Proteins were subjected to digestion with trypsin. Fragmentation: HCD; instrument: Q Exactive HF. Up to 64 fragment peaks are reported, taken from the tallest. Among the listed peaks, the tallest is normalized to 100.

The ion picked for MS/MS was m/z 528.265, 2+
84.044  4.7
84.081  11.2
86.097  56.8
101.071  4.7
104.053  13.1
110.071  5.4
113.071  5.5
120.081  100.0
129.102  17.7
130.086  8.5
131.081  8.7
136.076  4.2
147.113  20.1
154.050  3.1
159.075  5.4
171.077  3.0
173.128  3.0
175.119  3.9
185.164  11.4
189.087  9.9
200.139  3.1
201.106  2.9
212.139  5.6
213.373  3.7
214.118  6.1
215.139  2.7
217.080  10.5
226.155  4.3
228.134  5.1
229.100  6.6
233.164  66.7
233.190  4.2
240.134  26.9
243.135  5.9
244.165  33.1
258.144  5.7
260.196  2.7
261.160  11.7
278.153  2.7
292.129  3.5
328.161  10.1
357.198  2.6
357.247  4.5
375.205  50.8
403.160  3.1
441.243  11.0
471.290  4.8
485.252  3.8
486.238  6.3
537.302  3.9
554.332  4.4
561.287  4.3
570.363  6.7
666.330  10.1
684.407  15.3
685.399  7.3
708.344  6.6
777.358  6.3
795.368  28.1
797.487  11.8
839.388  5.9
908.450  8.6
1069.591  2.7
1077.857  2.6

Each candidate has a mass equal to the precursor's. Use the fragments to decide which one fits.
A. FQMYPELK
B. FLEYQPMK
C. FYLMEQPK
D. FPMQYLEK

(B)

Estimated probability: 0.99
Assignments:
y(1)	147.113
y(2)	278.153
y(3)	375.205
y(5)	666.330
y(6)	795.368
y(7)	908.450
b(2)	261.160
y(1)-H2O	129.102
y(1)-NH3	130.086
y(4)-H2O	485.252
y(4)-NH3	486.238
y(6)-H2O	777.358
a(2)	233.164
int PM-CO	201.106
int LE-CO	215.139
int PM	229.100
int LE	243.135
int YQ	292.129
immonium E-H2O	84.044
immonium K-NH3	84.081
immonium L/I	86.097
immonium Q	101.071
immonium M	104.053
immonium F	120.081
immonium Y	136.076
Probable second peptide in the scan: GTVLNVNIPK (2+), giving b(2) 159.075, y(2) 244.165, b(3) 258.144, y(3) 357.247, y(4) 471.290, y(5) 570.363, y(6) 684.407, y(7) 797.487